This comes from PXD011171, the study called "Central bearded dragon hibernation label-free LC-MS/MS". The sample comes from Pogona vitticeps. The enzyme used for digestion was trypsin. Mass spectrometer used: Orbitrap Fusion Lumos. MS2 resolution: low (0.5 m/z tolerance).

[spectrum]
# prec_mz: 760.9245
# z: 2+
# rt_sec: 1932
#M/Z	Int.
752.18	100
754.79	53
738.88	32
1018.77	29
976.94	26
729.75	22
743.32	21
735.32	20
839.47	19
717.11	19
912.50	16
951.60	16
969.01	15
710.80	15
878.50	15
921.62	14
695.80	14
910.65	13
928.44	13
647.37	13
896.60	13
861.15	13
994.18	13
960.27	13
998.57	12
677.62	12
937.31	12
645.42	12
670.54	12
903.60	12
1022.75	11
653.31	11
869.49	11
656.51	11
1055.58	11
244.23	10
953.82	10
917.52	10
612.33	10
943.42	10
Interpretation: GLGATVTGGHKGRGPR
Confidence: 90%
Modified residues: none; Chemical formula: C63H109N25O19; Theoretical neutral mass: 1519.8332 Da; Share of listed intensity explained: 23%; Backbone bonds with an ion: 4 of 15; Protein: Myelin proteolipid protein isoform X1 (PLP1, A0ABM5EVG8); Protein positions: 148-163; Taxon: Pogona vitticeps; Order not shown by the fragments: G1-G3, A4-V6, G8-H10, K11-R16
Interpreted peaks: y6 at 670.54, y9 at 921.62, y10 at 1022.75, y13++ at 647.37, y6-NH3 at 653.31, p-H2O++ at 752.18